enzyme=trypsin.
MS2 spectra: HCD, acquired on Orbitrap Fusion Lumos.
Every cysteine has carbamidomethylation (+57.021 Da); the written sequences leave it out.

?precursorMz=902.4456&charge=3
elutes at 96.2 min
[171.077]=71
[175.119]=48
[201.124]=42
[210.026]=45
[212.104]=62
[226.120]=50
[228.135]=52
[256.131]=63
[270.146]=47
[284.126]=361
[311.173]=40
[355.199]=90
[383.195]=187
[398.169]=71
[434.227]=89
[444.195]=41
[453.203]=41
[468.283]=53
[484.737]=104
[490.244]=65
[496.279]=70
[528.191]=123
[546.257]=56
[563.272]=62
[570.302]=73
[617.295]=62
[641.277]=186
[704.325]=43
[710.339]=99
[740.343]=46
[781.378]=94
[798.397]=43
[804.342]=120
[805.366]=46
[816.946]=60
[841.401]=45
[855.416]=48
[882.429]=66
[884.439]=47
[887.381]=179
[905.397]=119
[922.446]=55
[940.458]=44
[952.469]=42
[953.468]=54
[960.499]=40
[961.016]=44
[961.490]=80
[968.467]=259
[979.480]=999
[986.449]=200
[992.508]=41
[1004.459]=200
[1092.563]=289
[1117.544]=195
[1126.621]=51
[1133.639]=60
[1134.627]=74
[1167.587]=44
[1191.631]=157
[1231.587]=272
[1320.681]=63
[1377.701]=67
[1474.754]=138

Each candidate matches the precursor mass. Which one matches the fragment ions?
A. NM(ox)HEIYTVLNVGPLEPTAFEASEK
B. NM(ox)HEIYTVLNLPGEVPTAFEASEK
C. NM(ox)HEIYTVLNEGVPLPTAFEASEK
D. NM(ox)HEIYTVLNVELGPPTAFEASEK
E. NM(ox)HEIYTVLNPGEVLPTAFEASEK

E fits best. How many b and y ions match? 16 for A, 16 for B, 17 for C, 16 for D and 20 for E.

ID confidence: 0.98
Identified fragments: 201.124 is int. TV, 212.104 is int. NP, 228.135 is int. LN, 270.146 is int. PTA, 284.126 is int. PGE, 383.195 is int. PGEV, 398.169 is int. NPGE, 434.227 is y(4), 444.195 is b(7)-H2O 2+, 453.203 is b(7) 2+, 490.244 is y(9) 2+, 496.279 is int. PGEVL, 528.191 is b(4), 546.257 is int. PTAFE, 563.272 is y(5), 617.295 is int. PTAFEA, 641.277 is b(5), 710.339 is y(6), 740.343 is b(6)-CH4SO, 781.378 is y(7), 804.342 is b(6), 855.416 is b(15)-NH3 2+, 882.429 is y(8), 887.381 is b(7)-H2O, 905.397 is b(7), 940.458 is b(8)-CH4SO, 979.480 is y(9), 986.449 is b(8)-H2O, 1004.459 is b(8), 1092.563 is y(10), 1117.544 is b(9), 1167.587 is b(10)-CH4SO, 1191.631 is y(11), 1231.587 is b(10), 1320.681 is y(12), 1377.701 is y(13), 1474.754 is y(14)